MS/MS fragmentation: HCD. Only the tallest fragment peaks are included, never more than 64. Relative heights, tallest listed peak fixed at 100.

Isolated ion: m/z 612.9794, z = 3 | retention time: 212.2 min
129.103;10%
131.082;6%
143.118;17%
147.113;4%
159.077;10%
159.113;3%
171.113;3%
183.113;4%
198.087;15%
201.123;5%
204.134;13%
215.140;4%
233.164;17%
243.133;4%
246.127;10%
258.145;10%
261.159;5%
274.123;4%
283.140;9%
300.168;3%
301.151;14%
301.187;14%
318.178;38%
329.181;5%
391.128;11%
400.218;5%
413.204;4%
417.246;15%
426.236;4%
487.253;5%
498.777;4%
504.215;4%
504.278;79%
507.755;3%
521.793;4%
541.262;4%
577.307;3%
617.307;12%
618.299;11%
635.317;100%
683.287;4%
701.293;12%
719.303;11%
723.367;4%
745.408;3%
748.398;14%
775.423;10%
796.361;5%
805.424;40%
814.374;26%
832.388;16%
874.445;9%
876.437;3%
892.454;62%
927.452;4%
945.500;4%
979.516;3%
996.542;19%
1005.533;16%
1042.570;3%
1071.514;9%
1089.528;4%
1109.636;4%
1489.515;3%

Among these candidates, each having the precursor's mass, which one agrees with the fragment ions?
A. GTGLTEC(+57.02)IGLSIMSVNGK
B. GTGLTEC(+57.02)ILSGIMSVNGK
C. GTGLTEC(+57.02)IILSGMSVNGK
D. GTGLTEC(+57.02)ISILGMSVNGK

Selected: B, GTGLTEC(+57.02)ILSGIMSVNGK. b and y ions with a match: 13 for A, 15 for B, 12 for C and 12 for D.

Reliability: very strong
Assignments: {"147.113": "y1", "204.134": "y2", "318.178": "y3", "417.246": "y4", "504.278": "y5", "635.317": "y6", "748.398": "y7", "805.424": "y8", "892.454": "y9", "1005.533": "y10", "159.077": "b2", "329.181": "b4", "719.303": "b7", "832.388": "b8", "1089.528": "b11", "129.103": "y1-H2O", "300.168": "y3-H2O", "301.151": "y3-NH3", "400.218": "y4-NH3", "487.253": "y5-NH3", "617.307": "y6-H2O", "618.299": "y6-NH3", "874.445": "y9-H2O", "198.087": "b3-H2O", "541.262": "b6-H2O", "701.293": "b7-H2O", "814.374": "b8-H2O", "927.452": "b9-H2O", "1071.514": "b11-H2O", "131.082": "a2", "301.187": "a4", "143.118": "int. GL-CO", "171.113": "int. GL", "183.113": "int. LS-H2O", "201.123": "int. LS", "215.140": "int. LT", "246.127": "int. C(+57.02)I-CO", "258.145": "int. LSG", "274.123": "int. C(+57.02)I", "391.128": "int. TEC(+57.02)", "504.215": "int. LTEC(+57.02)"}